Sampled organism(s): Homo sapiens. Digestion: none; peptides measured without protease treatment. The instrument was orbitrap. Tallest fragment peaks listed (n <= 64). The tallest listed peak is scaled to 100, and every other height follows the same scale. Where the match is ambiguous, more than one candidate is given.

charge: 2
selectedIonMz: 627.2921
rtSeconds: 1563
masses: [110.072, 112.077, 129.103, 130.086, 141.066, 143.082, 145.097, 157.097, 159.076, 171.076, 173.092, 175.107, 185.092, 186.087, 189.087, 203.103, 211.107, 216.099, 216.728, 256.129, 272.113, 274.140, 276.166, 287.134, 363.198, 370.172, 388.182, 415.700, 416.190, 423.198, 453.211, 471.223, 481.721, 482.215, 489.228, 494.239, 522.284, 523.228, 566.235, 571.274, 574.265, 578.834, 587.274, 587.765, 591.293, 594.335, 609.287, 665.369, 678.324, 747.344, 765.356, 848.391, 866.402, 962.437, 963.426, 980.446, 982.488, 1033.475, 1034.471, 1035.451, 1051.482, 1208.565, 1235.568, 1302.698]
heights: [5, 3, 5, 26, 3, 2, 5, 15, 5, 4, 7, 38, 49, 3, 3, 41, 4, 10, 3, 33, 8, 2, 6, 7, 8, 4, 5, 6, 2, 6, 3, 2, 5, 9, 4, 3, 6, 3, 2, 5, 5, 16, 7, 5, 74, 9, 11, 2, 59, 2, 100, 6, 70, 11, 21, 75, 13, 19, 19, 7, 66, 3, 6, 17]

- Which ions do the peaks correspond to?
  276.166 is y2, 363.198 is y3, 494.239 is y4, 591.293 is y5, 678.324 is y6, 765.356 is y7, 866.402 is y8, 980.446 is y9, 1051.482 is y10, 203.103 is b2, 274.140 is b3, 388.182 is b4, 489.228 is b5, 574.265 is y5-NH3, 747.344 is y7-H2O, 848.391 is y8-H2O, 962.437 is y9-H2O, 963.426 is y9-NH3, 481.721 is y9-H2O²⁺, 482.215 is y9-NH3²⁺, 1033.475 is y10-H2O, 185.092 is b2-H2O, 256.129 is b3-H2O, 370.172 is b4-H2O, 471.223 is b5-H2O, 175.107 is a2, 145.097 is internal TA-CO, 171.076 is internal TS-H2O, 173.092 is internal TA, 186.087 is internal AN, 189.087 is internal TS, 216.099 is internal NT, 287.134 is internal TAN, 1034.471 is y10-H2O 13C

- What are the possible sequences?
  TTANTSSPMSTR [secure]

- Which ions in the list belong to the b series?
  b2, b3, b4 and b5.

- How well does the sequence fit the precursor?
  Referenced to the computed m/z of 627.2932, the error is -1.7 ppm.

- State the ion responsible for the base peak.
  That peak, m/z 765.356, is y7: the last 7 residues (SSPMSTR), charge 1+.